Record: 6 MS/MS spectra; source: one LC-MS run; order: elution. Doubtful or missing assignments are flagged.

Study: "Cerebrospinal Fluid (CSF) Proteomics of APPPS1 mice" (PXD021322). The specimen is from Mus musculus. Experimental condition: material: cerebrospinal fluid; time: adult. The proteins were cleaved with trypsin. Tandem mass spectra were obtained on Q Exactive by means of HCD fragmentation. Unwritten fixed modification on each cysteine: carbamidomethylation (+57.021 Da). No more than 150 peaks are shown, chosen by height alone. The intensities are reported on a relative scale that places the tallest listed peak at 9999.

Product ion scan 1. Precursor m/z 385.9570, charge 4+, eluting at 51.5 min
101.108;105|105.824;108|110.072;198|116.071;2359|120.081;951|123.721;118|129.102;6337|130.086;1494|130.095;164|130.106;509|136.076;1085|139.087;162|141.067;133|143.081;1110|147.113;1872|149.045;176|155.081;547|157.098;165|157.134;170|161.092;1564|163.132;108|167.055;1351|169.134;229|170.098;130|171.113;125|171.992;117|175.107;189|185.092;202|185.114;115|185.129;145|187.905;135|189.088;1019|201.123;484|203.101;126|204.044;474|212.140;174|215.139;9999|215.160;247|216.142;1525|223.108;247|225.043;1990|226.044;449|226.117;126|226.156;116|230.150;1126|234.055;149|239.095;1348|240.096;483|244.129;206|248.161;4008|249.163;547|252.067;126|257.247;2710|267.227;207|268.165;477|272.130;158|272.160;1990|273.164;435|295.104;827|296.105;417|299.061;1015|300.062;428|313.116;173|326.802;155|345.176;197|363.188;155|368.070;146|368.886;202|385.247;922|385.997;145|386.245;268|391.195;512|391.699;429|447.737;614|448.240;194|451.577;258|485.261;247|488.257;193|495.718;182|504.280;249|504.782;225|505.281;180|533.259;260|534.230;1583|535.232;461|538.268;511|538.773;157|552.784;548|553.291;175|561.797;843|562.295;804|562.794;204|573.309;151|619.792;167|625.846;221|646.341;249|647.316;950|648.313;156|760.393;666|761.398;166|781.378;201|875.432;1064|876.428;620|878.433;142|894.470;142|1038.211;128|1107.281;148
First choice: STTKDLLFRDDTK as its M+1 isotope
Chance of being right: 99%
Modified residues: none | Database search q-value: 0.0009 | Source protein: Serotransferrin (Tf, Q921I1) | Protein's organism: Mus musculus | Measured neutral mass: 1539.799 Da (M+1 peak)
Assignments: {"147.113": "y1", "248.161": "y2", "363.188": "y3", "781.378": "y6", "391.195": "y6(2+)", "894.470": "y7", "447.737": "y7(2+)", "504.280": "y8(2+)", "561.797": "y9(2+)", "625.846": "y10(2+)", "189.088": "b2", "533.259": "b5", "646.341": "b6", "129.102": "y1-H2O", "130.086": "y1-NH3", "230.150": "y2-H2O", "116.071": "y2-NH3(2+)", "345.176": "y3-H2O", "552.784": "y9-H2O(2+)", "161.092": "a2", "534.230": "int FRDD", "101.108": "imm. K", "120.081": "imm. F", "130.106": "y1-H2O iso1", "249.163": "y2 iso1", "391.699": "y6(2+) iso1", "448.240": "y7(2+) iso1", "504.782": "y8(2+) iso1", "505.281": "y8(2+) iso2", "535.232": "int FRDD iso1", "562.295": "y9(2+) iso1", "562.794": "y9(2+) iso2"}

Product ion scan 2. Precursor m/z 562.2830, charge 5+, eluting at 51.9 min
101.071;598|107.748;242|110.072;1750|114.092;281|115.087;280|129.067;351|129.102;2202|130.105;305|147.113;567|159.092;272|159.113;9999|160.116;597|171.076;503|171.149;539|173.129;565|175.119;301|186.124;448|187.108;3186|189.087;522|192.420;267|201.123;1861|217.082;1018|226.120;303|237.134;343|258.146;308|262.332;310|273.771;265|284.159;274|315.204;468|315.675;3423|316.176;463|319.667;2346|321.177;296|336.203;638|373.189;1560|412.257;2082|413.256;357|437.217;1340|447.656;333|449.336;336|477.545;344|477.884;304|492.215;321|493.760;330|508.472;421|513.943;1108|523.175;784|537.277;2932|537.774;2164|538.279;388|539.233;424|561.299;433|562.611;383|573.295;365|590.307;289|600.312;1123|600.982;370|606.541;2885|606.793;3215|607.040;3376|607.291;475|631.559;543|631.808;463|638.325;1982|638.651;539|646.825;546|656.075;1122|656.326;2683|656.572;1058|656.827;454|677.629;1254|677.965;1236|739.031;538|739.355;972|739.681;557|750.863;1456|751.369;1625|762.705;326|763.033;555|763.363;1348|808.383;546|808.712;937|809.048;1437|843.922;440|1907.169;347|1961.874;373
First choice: SVVVHAGEDDLGKGGNQASLQN(deam)GNAGRR
Chance of being right: 85%
Not ruled out: another sequence or form (15%)
Modified residues: deamidation on N22 | Precursor error: +2.8 ppm | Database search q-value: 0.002 | Source protein: Extracellular superoxide dismutase [Cu-Zn] (Sod3, O09164) | Protein's organism: Mus musculus | Measured neutral mass: 2806.379 Da
Assignments: {"175.119": "y1", "315.675": "y6(2+)", "373.189": "y7(2+)", "437.217": "y8(2+)", "493.760": "y9(2+)", "537.277": "y10(2+)", "750.863": "y15(2+)", "600.312": "y18(3+)", "638.651": "y19(3+)", "762.705": "y23(3+)", "808.383": "y24(3+)", "187.108": "b2", "159.113": "a2", "336.203": "int VVH", "101.071": "imm. Q", "110.072": "imm. H", "160.116": "a2 iso1", "316.176": "y6(2+) iso1", "537.774": "y10(2+) iso1", "538.279": "y10(2+) iso2", "751.369": "y15(2+) iso1", "808.712": "y24(3+) iso1", "809.048": "y24(3+) iso2"}

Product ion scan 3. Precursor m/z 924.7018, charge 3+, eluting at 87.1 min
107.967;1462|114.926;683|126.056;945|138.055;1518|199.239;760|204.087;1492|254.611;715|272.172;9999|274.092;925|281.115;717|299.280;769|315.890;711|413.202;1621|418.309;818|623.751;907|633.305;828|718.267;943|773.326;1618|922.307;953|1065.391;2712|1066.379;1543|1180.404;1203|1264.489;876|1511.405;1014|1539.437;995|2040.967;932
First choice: RMVCDCENPTVDLSCCPECDPR as its M+2 isotope
Chance of being right: 55%
Not ruled out: another sequence or form (45%)
Measured neutral mass: 2771.084 Da (M+2 peak)
Assignments: {"272.172": "y2", "773.326": "y6", "1180.404": "y9", "1065.391": "b8", "413.202": "int PTVD"}

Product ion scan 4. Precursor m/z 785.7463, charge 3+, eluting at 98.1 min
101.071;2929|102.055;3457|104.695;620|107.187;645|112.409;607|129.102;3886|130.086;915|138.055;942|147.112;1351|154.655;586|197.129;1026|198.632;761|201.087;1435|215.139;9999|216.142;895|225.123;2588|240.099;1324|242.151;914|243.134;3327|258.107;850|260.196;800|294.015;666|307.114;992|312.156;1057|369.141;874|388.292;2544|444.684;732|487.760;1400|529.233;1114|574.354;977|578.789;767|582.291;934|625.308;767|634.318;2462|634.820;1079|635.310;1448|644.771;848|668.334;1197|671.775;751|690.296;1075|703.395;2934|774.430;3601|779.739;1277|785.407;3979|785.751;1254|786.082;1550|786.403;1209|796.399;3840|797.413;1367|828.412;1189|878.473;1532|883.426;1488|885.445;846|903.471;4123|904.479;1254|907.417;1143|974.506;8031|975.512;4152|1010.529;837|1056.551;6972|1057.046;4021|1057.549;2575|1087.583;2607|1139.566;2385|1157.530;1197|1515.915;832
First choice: ELSAERPLNEQIAEAEADKIK as its M+1 isotope
Chance of being right: 99%
Modified residues: none | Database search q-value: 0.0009 | Source protein: Secretogranin-3 (Scg3, P47867) | Protein's organism: Mus musculus | Measured neutral mass: 2354.217 Da (M+1 peak)
Assignments: {"147.112": "y1", "260.196": "y2", "388.292": "y3", "574.354": "y5", "703.395": "y6", "774.430": "y7", "903.471": "y8", "974.506": "y9", "487.760": "y9(2+)", "1087.583": "y10", "1056.551": "y19(2+)", "243.134": "b2", "1010.529": "b9", "1139.566": "b10", "634.318": "b11(2+)", "129.102": "y1-H2O", "130.086": "y1-NH3", "225.123": "b2-H2O", "312.156": "b3-H2O", "668.334": "b6-H2O", "878.473": "b8-H2O", "625.308": "b11-H2O(2+)", "102.055": "a1", "215.139": "a2", "779.739": "prec-NH3(3+)", "785.407": "prec(3+)", "201.087": "int AE", "240.099": "int EQ-H2O", "242.151": "int QI", "258.107": "int EQ", "582.291": "int PLNEQ", "101.071": "imm. Q", "216.142": "a2 iso1", "634.820": "b11(2+) iso1", "904.479": "y8 iso1", "975.512": "y9 iso1", "1057.046": "y19(2+) iso1", "1057.549": "y19(2+) iso2"}

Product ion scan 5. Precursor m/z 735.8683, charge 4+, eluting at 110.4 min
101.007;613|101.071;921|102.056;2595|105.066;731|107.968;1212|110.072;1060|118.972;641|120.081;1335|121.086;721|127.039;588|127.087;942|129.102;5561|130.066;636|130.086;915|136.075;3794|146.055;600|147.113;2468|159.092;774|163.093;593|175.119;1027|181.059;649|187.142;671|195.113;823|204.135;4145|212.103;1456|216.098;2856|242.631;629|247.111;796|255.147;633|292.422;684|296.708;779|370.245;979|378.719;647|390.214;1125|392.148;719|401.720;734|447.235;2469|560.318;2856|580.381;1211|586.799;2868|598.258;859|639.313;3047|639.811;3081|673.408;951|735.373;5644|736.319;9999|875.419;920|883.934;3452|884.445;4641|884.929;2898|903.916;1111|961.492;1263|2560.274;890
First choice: KIQPLPLKNDCSEENPNCQILGWGK as its M+2 isotope
Chance of being right: 45%
Not ruled out: KIQPLPLKN(deam)DCSEENPNCQILGWGK as its M+1 isotope (25%); KIQPLPLKNDCSEEN(deam)PNCQILGWGK as its M+1 isotope (20%)
Deamidation and a 13C precursor both add about 1 Da.
Measured neutral mass: 2939.444 Da (M+2 peak)
Assignments, taking the likeliest candidate: {"147.113": "y1", "204.135": "y2", "390.214": "y3", "447.235": "y4", "560.318": "y5", "673.408": "y6", "961.492": "y8", "586.799": "y10(2+)", "370.245": "b3", "580.381": "b5", "883.934": "b15(2+)", "129.102": "y1-H2O", "130.086": "y1-NH3", "875.419": "b15-NH3(2+)", "735.373": "prec(4+)", "101.071": "imm. Q", "102.056": "imm. E", "159.092": "imm. W"}

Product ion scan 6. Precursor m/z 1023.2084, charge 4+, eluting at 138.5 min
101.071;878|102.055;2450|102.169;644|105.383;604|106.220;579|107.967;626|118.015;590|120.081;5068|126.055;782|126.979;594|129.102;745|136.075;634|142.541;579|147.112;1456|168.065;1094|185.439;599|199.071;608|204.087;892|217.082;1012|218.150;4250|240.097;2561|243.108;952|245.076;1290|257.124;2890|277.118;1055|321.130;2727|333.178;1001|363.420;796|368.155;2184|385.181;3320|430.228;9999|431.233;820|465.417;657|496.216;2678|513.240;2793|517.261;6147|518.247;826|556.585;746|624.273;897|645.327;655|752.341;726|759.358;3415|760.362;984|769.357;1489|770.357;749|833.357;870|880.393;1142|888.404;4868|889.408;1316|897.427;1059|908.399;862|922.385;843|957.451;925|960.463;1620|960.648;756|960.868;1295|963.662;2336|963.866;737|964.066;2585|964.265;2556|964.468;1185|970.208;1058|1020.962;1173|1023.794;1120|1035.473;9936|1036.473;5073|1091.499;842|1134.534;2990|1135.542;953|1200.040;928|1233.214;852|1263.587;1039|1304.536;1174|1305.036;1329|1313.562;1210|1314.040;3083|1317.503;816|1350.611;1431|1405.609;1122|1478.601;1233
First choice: QQQQQQQQQQQEQQHSSFEDELSEVFENQSPDAK as its M+1 isotope
Chance of being right: 95%
Modified residues: none | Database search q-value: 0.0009 | Source protein: Chromogranin-A (Chga, P26339) | Protein's organism: Mus musculus | Measured neutral mass: 4088.804 Da (M+1 peak)
Assignments: {"147.112": "y1", "218.150": "y2", "333.178": "y3", "430.228": "y4", "517.261": "y5", "645.327": "y6", "759.358": "y7", "888.404": "y8", "1035.473": "y9", "518.247": "y9(2+)", "1134.534": "y10", "1263.587": "y11", "1350.611": "y12", "257.124": "b2", "385.181": "b3", "513.240": "b4", "769.357": "b6", "897.427": "b7", "1313.562": "b21(2+)", "129.102": "y1-H2O", "240.097": "b2-NH3", "368.155": "b3-NH3", "496.216": "b4-NH3", "624.273": "b5-NH3", "752.341": "b6-NH3", "880.393": "b7-NH3", "1304.536": "b21-H2O(2+)", "101.071": "a1", "199.071": "int SE-H2O", "217.082": "int SE", "243.108": "int NQ", "245.076": "int ED", "277.118": "int FE", "102.055": "imm. E", "120.081": "imm. F", "431.233": "y4 iso1", "760.362": "y7 iso1", "770.357": "b6 iso1", "889.408": "y8 iso1", "1036.473": "y9 iso1", "1135.542": "y10 iso1", "1305.036": "b21-H2O(2+) iso1"}